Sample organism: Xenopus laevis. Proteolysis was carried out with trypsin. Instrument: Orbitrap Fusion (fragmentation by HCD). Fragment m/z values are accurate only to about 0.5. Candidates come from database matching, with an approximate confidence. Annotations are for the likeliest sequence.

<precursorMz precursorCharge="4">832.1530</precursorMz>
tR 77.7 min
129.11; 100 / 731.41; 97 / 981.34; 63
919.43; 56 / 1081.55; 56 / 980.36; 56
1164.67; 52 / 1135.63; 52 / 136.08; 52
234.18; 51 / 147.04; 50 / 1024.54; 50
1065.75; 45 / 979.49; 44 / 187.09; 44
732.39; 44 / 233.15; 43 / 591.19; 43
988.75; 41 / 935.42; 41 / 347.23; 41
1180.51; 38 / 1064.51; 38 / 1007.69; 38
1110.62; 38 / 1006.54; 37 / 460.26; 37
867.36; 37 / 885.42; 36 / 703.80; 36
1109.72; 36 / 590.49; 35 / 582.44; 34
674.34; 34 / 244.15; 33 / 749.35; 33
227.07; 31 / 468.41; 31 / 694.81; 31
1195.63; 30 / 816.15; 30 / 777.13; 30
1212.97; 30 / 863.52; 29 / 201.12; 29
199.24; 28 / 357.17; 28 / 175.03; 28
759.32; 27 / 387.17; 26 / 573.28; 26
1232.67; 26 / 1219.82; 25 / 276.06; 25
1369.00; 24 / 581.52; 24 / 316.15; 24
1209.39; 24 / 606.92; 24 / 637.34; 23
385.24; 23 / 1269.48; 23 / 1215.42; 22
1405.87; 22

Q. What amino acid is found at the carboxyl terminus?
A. Lysine, written K.

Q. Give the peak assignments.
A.
129.11 → y1-H2O
731.41 → y7
919.43 → y9
1081.55 → y22^2 or b21^2
1164.67 → y12
234.18 → y2
147.04 → y1
1024.54 → b19^2
979.49 → b9
732.39 → y7 13C
347.23 → y3
1006.54 → y10
460.26 → y4
674.34 → y6
777.13 → b14^2
759.32 → y17-H2O^2
573.28 → y5
1232.67 → b25^2

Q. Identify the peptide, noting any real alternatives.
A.
- KEAESCDCLQGFQLTHSLGGGTGSGMGTLLISK	99%

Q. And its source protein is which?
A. Tubulin beta chain (tubb, Q91575), residues 122 to 154; it is shared, with other genes numbering 5.

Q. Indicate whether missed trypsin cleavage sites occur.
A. 1 (after K1).

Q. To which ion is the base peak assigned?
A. The peak at m/z 129.11 is y1-H2O: the last residue (K), charge 1+ after loss of water.